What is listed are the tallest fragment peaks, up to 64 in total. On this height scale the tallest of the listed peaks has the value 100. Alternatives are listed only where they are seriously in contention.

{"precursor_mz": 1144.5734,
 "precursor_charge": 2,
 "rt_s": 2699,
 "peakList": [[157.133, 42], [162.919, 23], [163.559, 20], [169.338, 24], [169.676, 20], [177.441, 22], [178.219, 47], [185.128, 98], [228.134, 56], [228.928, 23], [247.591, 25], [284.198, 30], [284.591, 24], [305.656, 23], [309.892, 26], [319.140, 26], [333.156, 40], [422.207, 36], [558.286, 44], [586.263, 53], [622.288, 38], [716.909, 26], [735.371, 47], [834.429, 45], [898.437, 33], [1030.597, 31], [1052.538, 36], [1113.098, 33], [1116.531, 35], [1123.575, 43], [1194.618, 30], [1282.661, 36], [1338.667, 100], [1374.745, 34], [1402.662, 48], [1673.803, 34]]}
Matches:
1) AIVQGFGNVGSAAAFYLAEM(ox)GAK	0.90
Mods: oxidation on M20
Chemical formula: C103H158N26O31S
Precursor mass error: +0.7 ppm
Cleavages seen: 8 of 22
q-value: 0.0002
Neutral mass: 2287.132 Da
Fragment annotation: [(422.207, "y4"), (622.288, "y6"), (735.371, "y7"), (898.437, "y8"), (1116.531, "y10"), (1402.662, "y14"), (185.128, "b2"), (284.198, "b3"), (558.286, "y6-CH4SO"), (1052.538, "y10-CH4SO"), (1123.575, "y11-CH4SO"), (1194.618, "y12-CH4SO"), (1338.667, "y14-CH4SO"), (157.133, "a2"), (319.140, "int(FGN)"), (333.156, "int(QGF)")]

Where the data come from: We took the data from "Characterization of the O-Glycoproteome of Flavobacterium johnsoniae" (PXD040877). The sample was sourced from Flavobacterium johnsoniae UW101. Conditions of this sample: strain: UW101; extract: SDS-PAGE gel bands, trypsin digest. The peptides come from proteins digested with trypsin. The peptides were measured on Orbitrap Fusion Lumos.